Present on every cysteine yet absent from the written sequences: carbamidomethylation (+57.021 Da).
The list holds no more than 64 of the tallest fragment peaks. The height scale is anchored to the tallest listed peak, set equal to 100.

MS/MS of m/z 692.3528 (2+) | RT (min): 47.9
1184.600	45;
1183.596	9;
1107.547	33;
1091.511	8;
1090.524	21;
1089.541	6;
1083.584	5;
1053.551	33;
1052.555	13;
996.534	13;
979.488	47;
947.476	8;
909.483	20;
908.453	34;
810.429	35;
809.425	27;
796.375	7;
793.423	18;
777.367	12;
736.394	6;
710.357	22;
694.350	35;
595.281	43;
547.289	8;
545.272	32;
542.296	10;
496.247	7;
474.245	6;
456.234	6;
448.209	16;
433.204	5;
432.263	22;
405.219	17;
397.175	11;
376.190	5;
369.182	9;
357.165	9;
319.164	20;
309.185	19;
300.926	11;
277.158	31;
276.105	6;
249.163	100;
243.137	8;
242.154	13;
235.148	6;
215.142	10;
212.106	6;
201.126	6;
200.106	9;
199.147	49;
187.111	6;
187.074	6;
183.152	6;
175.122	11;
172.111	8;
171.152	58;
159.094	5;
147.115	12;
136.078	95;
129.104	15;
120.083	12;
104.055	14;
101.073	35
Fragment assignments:
147.115	y1
319.164	y3
448.209	y4
595.281	y5
694.350	y6
793.423	y7
908.453	y8
979.488	y9
1107.547	y10
277.158	b2
405.219	b3
129.104	y1-H2O
1089.541	y10-H2O
1090.524	y10-NH3
545.272	y10-H2O^2
249.163	a2
172.111	int(QA-CO)
187.074	int(AD)
200.106	int(QA)
242.154	int(LQ)
376.190	int(VFE)
101.073	imm. Q
120.083	imm. F
136.078	imm. Y
Peptide candidates: {"YLQADVVFEGDK": "99%"}
Modified residues: none
Elemental formula: C63H94N14O21
Theoretical neutral mass: 1382.6718 Da
Error: +13.9 ppm
Share of listed intensity explained: 53%
Bond coverage: 9 of 11
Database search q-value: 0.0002
Organism: Brochothrix thermosphacta
Precursor neutral mass: 1382.691 Da
Order not fixed by the main ion series: Y1-L2, G10-D11
Apparently also in the isolation window: VVMGSVVYDGSLR/2 at m/z 691.37, with y1 175.122, b2 199.147, y4 432.263, b5 474.245, y5 547.289, y6 710.357, y7 809.425, y10 1052.555, y11 1183.596

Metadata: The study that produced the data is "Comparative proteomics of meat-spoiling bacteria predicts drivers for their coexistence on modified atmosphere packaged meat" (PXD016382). Recorded for this sample: material: bacterial cells; medium: meat simulation medium; time: exponential growth phase. Protease: trypsin. The spectra come from Q Exactive HF-X, and fragmentation was by HCD.